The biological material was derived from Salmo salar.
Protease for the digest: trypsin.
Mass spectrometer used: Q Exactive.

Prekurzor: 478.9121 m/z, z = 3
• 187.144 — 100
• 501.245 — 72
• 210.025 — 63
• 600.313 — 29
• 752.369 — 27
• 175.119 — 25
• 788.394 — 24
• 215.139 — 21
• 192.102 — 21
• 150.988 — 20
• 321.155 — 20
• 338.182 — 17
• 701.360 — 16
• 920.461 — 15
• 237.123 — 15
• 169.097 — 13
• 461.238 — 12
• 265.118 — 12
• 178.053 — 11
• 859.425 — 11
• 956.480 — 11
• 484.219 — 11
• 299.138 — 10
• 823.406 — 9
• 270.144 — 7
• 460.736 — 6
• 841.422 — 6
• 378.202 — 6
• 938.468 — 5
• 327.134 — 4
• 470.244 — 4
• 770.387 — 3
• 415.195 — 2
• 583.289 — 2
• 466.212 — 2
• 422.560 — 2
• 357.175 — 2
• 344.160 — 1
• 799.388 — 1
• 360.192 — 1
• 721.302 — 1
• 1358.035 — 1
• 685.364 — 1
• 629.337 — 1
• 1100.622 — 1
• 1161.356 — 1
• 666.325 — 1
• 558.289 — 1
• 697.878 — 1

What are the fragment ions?
175.119 = y1, 338.182 = y2, 501.245 = y3, 600.313 = y4, 701.360 = y5, 788.394 = y6, 859.425 = y7, 956.480 = y8, 215.139 = b2, 378.202 = b3, 321.155 = y2-NH3, 484.219 = y3-NH3, 583.289 = y4-NH3, 770.387 = y6-H2O, 841.422 = y7-H2O, 938.468 = y8-H2O, 360.192 = b3-H2O, 461.238 = b4-H2O, 558.289 = b5-H2O, 187.144 = a2, 169.097 = internal PA, 237.123 = internal YT-CO, 265.118 = internal YT, 270.144 = internal TPA, 299.138 = internal YY-CO, 327.134 = internal YY, 357.175 = internal TPAS

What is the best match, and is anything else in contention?
  TIYTPASTVYYR	99%

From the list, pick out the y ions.
y1, y2, y3, y4, y5, y6, y7 and y8.